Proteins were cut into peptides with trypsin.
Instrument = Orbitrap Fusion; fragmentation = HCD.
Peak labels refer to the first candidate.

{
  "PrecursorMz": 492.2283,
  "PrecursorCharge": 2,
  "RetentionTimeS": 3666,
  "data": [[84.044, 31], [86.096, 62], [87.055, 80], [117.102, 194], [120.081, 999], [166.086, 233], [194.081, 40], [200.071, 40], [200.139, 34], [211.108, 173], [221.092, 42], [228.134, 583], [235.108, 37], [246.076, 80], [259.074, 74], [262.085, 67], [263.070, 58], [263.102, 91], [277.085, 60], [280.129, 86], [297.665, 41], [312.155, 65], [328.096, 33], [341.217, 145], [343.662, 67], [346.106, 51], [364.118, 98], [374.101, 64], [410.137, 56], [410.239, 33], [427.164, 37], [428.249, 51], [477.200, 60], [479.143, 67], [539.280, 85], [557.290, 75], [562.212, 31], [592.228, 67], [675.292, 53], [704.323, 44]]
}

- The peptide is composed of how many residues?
  8 amino acid residues.

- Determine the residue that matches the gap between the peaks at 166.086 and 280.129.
  They sit 114.043 apart, and that matches asparagine (N) (residue mass 114.043).

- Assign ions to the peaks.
  84.044 = immonium E-H2O | 86.096 = immonium L/I | 87.055 = immonium N | 120.081 = immonium F | 166.086 = y1 | 200.139 = a2 | 211.108 = b2-NH3 | 228.134 = b2 | 259.074 = int(EM(ox)-H2O) | 262.085 = int(M(ox)N) | 263.102 = y2-NH3 | 277.085 = int(EM(ox)) | 280.129 = y2 | 341.217 = b3 | 346.106 = int(SEM(ox)-H2O) | 364.118 = int(SEM(ox)) | 410.137 = y3-NH3 | 410.239 = b4-H2O | 427.164 = y3 | 428.249 = b4 | 477.200 = int(LSEM(ox)) | 539.280 = b5-H2O | 557.290 = b5 | 704.323 = b6

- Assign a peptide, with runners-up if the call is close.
  VQLSEM(ox)NF
Confidence: firm

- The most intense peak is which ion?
  That peak, m/z 120.081, is immonium F: the immonium ion of phenylalanine.

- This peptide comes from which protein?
  Cytochrome f (petA, P56771), residues 313 to 320 (shared; other genes: 1).

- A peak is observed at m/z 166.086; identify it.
  At m/z 166.086 the ion is y1, which denotes the last residue (F), charge 1+.